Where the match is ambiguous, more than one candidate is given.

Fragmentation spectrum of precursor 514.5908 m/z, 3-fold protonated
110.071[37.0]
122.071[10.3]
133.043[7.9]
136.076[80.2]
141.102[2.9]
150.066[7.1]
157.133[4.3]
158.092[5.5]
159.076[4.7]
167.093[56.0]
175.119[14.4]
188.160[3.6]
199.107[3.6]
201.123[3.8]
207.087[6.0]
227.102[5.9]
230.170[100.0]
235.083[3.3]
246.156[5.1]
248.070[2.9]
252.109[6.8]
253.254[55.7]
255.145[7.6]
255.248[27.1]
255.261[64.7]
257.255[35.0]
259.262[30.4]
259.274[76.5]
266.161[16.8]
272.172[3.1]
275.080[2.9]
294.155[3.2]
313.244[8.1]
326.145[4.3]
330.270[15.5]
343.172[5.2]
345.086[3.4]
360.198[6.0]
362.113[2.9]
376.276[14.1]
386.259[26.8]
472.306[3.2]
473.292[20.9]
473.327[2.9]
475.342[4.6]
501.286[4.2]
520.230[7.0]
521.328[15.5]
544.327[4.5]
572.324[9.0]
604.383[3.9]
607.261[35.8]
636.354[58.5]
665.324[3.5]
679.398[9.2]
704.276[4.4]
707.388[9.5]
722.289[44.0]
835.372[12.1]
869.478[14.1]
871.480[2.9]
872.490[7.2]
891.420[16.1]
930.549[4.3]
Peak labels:
175.12,y1
246.16,y2
360.20,y3
520.23,y4
607.26,y5
722.29,y6
835.37,y7
521.33,b2
636.35,b3
707.39,b4
158.09,y1-NH3
343.17,y3-NH3
704.28,y6-H2O
679.40,a4
362.11,int(SC[Carbamidomethyl]N)
544.33,int(K[TMT6plex]DA)
133.04,immonium C(cam)
136.08,immonium Y
230.17,whole tag
Proposed peptides:
* YK[TMT6plex]DALDSC[Carbamidomethyl]NAR, probability 99%
Mods: a TMT 6/10/11-plex tag on K2 and carbamidomethylation on C8; Chemical formula: C61[13C]4H105N18[15N]O22S; Intensity explained: 40%; Bond coverage: 9 of 10; Source protein: Cytochrome b-c1 complex subunit 6 (MGAL_10B044473, A0A8B6F031); Position in protein: 49-59; Precursor neutral mass: 1540.751 Da; Order not shown by the fragments: Y1-K2

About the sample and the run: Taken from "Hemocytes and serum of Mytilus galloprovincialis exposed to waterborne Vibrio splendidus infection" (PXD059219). The sample was sourced from Mytilus galloprovincialis. Proteins were proteolysed with trypsin. Instrument of acquisition: LTQ Orbitrap Elite.